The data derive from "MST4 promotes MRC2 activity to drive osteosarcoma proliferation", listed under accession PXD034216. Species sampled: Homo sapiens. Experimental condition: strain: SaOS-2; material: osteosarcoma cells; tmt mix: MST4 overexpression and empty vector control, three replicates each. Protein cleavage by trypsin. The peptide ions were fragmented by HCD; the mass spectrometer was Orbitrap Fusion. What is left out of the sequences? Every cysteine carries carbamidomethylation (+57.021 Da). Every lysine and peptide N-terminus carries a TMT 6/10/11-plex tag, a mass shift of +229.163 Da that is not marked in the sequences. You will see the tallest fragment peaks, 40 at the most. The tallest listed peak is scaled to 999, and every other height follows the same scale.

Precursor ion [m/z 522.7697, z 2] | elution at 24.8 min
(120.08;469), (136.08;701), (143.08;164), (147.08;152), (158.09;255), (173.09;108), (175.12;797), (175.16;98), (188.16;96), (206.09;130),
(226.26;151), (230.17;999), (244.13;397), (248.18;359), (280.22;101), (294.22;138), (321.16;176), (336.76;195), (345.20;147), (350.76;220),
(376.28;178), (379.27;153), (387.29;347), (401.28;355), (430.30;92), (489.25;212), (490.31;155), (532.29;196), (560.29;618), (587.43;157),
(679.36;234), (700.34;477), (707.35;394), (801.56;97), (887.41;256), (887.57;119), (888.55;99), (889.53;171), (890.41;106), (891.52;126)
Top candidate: DGSAFYR (prob. 95%)
Elemental formula: C44[13C]4H70N11[15N]O14; Precursor mass error: +0.9 ppm; Explained intensity: 55%; Bond coverage: 5 of 6; Species: Homo sapiens; Observed mass: 1043.525 Da; Residues the ladder does not order: G2-S3
Ion assignments: immonium F (120.08); immonium Y (136.08); y_1-17 (158.09); y_1 (175.12); whole tag (230.17); y_2-17 (321.16); b_1 (345.20); b_3 (489.25); a_4 (532.29); b_4 (560.29); a_5 (679.36); y_6 (700.34); b_5 (707.35)